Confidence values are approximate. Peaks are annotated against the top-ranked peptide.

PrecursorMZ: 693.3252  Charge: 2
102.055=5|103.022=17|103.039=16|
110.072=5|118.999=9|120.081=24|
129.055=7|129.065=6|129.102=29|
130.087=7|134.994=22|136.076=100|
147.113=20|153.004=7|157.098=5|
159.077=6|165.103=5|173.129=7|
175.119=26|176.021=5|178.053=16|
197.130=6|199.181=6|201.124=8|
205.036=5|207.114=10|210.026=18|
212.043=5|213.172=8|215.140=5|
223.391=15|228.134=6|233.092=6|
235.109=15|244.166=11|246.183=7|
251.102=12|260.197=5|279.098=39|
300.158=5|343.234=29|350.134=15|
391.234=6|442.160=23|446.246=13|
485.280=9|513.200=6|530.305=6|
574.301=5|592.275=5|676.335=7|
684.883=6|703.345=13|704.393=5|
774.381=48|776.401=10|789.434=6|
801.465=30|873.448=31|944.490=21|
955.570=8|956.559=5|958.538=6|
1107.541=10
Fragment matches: 136.076 -> imm Y | 774.381 -> y7 | 279.098 -> b2 | 873.448 -> y8 | 129.102 -> y1-H2O | 343.234 -> y3 | 442.160 -> b3 | 944.490 -> y9 | 147.113 -> y1 | 235.109 -> int YA | 350.134 -> int DYA | 703.345 -> y6 | 446.246 -> y4 | 251.102 -> a2 | 207.114 -> int YA-CO | 1107.541 -> y10 | 130.087 -> y1-NH3 | 246.183 -> y2 | 513.200 -> b4 | 197.130 -> int PV | 102.055 -> imm E | 300.158 -> int VAE | 574.301 -> y5
Matches: {"YDYAVAEQCPVK": "almost certain, 99%"}
Calculated mass: 1384.6333 Da
Share of listed intensity explained: 55%
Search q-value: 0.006
Protein: Cytochrome b-c1 complex subunit 2, mitochondrial (QCR2, P07257)
Location: 129-140
Protein's organism: Saccharomyces cerevisiae
Order not fixed by the main ion series: Y1-D2

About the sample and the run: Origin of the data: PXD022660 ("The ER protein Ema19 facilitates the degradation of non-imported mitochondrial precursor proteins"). The study's record names Chlamydomonas reinhardtii and Saccharomyces cerevisiae. The study asks how the ER membrane protein Ema19 affects the fate of mitochondrial precursor proteins that fail to be imported in yeast. Digestion protease: trypsin. Acquisition was done on Q Exactive HF. Fragments with a clear isotope pattern were recalculated as singly charged ions.